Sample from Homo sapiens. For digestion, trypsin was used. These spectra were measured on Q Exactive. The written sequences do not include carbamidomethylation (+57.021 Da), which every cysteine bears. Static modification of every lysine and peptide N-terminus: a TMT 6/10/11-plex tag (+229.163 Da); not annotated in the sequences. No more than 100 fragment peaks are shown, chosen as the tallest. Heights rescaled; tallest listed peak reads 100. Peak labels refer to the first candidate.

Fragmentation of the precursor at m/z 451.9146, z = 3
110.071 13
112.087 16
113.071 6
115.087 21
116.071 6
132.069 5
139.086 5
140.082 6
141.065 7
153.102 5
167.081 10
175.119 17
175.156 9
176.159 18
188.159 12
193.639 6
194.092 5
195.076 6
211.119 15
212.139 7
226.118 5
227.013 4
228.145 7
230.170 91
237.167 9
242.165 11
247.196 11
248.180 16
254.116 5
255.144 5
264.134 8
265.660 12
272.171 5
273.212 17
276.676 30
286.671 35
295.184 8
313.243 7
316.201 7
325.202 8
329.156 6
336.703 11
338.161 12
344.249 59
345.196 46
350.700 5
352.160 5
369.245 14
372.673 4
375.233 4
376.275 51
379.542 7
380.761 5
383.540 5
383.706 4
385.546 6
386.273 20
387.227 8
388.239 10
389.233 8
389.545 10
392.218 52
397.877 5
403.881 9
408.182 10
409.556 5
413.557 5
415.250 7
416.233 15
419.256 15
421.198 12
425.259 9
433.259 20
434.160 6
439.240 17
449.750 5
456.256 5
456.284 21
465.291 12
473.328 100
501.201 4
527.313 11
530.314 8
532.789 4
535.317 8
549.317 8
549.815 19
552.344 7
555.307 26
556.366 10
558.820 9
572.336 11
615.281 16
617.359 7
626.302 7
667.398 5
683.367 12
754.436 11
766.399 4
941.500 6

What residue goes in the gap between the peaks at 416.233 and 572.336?
Observed difference: 156.103. Matching residue: arginine (R). Residue mass: 156.101.

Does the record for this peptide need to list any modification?
Yes. The peptide carries the following: phosphorylation on T5.

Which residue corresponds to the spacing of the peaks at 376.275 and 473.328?
A difference of 97.053 is observed; it matches proline (P), residue mass 97.053.

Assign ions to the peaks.
- 376.275: y1 +K
- 473.328: y2 +P
- 237.167: y2²⁺
- 345.196: b1 +D
- 416.233: b2 +A
- 572.336: b3 +R
- 286.671: b3²⁺
- 350.700: b4²⁺ +Q
- 556.366: y3-H3PO4
- 456.284: y6-H3PO4²⁺
- 555.307: b3-NH3
- 683.367: b4-NH3
- 392.218: b5-H3PO4²⁺
- 388.239: a2
- 419.256: prec-H3PO4³⁺
- 112.087: Imm-R-NH3
- 230.170: whole tag

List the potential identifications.
DARQT[+79.9663]PK
How sure: 99%
Runners-up: none found

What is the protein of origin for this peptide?
Ribosomal L1 domain-containing protein 1 (RSL1D1, O76021), residues 450 to 456.

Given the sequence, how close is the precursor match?
The calculated m/z comes out at 451.9146, for an error of 0.0 ppm.